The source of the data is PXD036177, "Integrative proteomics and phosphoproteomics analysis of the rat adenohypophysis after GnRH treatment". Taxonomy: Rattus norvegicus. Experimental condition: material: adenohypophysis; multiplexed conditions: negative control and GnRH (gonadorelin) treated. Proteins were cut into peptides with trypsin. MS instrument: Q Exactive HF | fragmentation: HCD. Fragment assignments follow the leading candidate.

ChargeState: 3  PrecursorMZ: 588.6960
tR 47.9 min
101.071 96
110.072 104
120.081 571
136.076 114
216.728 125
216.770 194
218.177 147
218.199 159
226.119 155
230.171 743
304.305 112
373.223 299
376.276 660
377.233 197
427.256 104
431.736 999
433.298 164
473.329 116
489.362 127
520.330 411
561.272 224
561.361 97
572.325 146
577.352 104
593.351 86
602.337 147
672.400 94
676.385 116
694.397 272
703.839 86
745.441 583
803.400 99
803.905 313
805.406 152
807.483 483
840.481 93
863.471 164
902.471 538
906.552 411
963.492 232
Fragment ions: 101.071 [imm(Q)], 136.076 [imm(Y)], 230.171 [whole tag], 373.223 [y5^2+], 376.276 [y1], 520.330 [y3], 593.351 [b3], 676.385 [b4-18], 694.397 [b4], 745.441 [y5], 807.483 [b5], 906.552 [b6]
Sequences that fit:
1. [+229.1629]-SLYTLVLPQGSK[+229.1629] | 0.98
PTMs: a TMT 6/10/11-plex tag on the N-terminus and a TMT 6/10/11-plex tag on K12; Formula: C76[13C]8H140N16[15N]2O22; Theoretical neutral mass: 1763.0599 Da; Mass error: +3.6 ppm; Explained intensity: 43%; Backbone bonds with an ion: 7 of 11; Source protein: FAST kinase domain-containing protein 4 (Tbrg4, Q5M9G9); Species: Rattus norvegicus; Order not shown by the fragments: S1-Y3, P8-Q9, G10-S11